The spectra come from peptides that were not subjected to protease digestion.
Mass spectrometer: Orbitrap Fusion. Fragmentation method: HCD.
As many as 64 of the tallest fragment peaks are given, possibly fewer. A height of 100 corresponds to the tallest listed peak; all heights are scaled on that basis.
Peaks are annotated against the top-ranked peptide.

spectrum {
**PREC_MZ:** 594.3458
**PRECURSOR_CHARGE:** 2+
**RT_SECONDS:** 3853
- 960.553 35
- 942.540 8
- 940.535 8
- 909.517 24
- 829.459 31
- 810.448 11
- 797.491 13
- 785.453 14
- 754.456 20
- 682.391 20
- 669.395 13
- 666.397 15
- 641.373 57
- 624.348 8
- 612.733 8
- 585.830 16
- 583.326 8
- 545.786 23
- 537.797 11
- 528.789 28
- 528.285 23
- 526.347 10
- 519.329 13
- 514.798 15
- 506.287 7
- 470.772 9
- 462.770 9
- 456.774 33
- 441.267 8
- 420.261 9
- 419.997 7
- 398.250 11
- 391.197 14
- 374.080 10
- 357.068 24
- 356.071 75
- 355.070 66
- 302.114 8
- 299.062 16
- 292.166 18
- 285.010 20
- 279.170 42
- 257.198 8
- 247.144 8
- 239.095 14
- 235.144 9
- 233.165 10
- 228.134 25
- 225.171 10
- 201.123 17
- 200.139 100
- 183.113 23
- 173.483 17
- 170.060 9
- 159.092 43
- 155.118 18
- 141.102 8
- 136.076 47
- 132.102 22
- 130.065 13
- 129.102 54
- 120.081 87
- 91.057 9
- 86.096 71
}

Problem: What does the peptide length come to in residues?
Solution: 9 amino acid residues.

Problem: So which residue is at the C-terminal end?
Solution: Leucine or isoleucine, symbol L/I.

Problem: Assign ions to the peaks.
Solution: a2 (200.139), Imm-F (120.081), Imm-L/I (86.096), Imm-Y (136.076), y2 (279.170), y7 (960.553), b2 (228.134), b7 (909.517), y1 (132.102), precursor-NH3++ (585.830), b3 (391.197), KKYV internal (519.329), y5 (669.395), y6 (797.491), b6 (810.448), YKK internal (420.261), YKKY internal (583.326)

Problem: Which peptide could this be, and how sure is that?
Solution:
- NLYKKYVFL | 99%
Looks chimeric with: RLQKDIWDI, charge 2, m/z 593.83; its peaks: b3 (398.250), b4 (526.347), b5 (641.373), b6 (754.456), b7 (940.535)